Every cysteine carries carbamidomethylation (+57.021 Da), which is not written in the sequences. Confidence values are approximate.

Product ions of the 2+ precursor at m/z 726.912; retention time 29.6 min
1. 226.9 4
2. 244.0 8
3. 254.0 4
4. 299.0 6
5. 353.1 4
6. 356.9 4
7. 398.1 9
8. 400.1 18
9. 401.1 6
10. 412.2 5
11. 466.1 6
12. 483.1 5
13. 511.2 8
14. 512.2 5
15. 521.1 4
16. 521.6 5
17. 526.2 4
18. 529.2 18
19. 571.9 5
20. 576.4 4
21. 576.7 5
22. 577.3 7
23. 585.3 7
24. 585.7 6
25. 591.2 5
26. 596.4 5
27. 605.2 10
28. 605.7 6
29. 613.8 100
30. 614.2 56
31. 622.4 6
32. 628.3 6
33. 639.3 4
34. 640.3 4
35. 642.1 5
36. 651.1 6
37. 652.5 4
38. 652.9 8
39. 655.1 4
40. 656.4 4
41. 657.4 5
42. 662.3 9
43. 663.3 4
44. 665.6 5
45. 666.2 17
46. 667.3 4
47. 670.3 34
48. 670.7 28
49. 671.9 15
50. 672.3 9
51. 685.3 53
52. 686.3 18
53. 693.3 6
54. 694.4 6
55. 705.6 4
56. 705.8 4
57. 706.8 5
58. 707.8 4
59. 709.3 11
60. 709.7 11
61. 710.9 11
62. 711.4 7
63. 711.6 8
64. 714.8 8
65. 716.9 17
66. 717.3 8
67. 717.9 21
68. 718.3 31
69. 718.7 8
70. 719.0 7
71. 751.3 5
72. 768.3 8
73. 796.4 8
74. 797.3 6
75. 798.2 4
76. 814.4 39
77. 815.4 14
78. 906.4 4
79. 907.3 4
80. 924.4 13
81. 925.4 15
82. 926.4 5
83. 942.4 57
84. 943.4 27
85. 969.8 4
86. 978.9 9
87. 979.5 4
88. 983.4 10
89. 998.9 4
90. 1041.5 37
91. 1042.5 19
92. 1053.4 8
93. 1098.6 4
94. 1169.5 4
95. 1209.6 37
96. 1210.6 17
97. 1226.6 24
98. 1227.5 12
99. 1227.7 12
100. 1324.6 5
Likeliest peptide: ILGQVQEGVERPK, firm
PTMs: none | Backbone bonds with an ion: 11 of 12 | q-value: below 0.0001 | Stretches of unproven order: P12-K13
Ion assignments: y3 at 400.1 | y3 isotope at 401.1 | b4 at 412.2 | b5 or y4-H2O at 511.2 | y4 at 529.2 | y10++ at 585.3 | y11++ at 613.8 | y5 at 628.3 | b6 at 639.3 | y12++ at 670.3 | y6 at 685.3 | y6 isotope at 686.3 | parent-H2O++ at 718.3 | b7-NH3 at 751.3 | b7 at 768.3 | y7-H2O at 796.4 | y7 at 814.4 | y7 isotope at 815.4 | b9-H2O at 906.4 | b9 at 924.4 | y8-NH3 at 925.4 | y8-NH3 isotope at 926.4 | y8 at 942.4 | y8 isotope at 943.4 | y9 at 1041.5 | y9 isotope at 1042.5 | y10 at 1169.5 | b11 at 1209.6 | b11 isotope at 1210.6 | y11 at 1226.6 | y11 isotope at 1227.5

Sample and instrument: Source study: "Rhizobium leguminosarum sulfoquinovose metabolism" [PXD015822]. The sample was taken from Rhizobium cf. leguminosarum. Conditions of this sample: material: whole cell lysate; treatment: sulfoquinovose. Proteins were subjected to digestion with trypsin. Fragment spectra were generated by CID and measured on LTQ Orbitrap Elite. Fragment tolerance: 0.5 m/z.